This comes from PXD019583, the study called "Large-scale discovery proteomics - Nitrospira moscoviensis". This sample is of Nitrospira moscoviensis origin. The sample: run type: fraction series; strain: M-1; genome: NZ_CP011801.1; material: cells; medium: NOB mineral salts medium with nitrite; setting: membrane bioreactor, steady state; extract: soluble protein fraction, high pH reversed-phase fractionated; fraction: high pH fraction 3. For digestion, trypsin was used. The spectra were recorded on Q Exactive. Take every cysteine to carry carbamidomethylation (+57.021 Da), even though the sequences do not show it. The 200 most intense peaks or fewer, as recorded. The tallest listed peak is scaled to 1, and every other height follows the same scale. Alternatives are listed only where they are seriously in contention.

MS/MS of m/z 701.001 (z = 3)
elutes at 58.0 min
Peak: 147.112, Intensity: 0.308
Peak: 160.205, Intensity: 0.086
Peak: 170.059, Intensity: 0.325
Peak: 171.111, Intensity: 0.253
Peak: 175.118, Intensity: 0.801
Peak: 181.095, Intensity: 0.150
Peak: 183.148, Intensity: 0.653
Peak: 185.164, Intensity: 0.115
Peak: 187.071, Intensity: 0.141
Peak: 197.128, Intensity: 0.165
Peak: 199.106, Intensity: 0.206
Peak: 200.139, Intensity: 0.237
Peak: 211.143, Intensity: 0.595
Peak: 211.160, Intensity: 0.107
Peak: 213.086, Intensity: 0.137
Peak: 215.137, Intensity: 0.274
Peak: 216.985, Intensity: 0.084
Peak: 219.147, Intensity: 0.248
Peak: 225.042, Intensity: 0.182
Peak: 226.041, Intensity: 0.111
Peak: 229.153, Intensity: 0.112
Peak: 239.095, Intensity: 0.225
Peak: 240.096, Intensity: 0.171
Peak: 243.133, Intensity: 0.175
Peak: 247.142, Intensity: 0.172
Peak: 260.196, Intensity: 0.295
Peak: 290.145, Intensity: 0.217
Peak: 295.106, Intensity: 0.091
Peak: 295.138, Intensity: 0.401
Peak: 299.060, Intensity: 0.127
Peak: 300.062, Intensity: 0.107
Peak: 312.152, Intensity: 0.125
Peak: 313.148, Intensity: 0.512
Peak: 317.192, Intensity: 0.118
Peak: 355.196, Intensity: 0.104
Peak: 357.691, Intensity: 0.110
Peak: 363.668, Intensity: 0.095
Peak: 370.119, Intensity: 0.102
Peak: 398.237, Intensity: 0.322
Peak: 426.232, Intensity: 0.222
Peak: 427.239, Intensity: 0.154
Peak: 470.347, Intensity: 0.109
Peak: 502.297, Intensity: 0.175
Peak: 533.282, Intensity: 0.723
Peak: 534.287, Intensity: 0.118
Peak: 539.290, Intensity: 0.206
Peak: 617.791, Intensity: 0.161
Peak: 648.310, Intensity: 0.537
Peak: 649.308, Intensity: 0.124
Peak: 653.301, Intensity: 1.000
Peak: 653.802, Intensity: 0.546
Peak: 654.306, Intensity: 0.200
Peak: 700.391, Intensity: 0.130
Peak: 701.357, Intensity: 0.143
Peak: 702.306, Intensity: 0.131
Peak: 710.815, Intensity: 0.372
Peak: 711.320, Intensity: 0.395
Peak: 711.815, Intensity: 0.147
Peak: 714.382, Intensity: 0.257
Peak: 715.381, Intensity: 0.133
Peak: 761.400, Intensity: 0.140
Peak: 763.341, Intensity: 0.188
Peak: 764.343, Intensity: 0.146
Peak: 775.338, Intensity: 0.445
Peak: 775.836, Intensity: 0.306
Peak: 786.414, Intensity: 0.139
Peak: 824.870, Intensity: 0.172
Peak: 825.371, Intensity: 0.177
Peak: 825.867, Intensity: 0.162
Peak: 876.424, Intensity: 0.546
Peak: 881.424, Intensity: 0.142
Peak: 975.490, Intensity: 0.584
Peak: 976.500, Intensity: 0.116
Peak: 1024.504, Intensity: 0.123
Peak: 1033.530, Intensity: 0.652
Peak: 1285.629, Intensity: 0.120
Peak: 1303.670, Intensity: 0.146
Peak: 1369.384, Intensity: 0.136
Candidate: IEPLVEN[Deamidated]AAPFCSRPEDR, 99%
Modified residues: deamidation on N7
Precursor neutral mass: 2099.981 Da
Ions assigned: 175.118 = y1; 290.145 = y2; 653.301 = y11 2+; 710.815 = y12 2+; 775.338 = y13 2+; 824.870 = y14 2+; 243.133 = b2; 215.137 = a2; 653.802 = y11 2+ iso1; 654.306 = y11 2+ iso2; 711.320 = y12 2+ iso1; 775.836 = y13 2+ iso1; 825.371 = y14 2+ iso1; 825.867 = y14 2+ iso2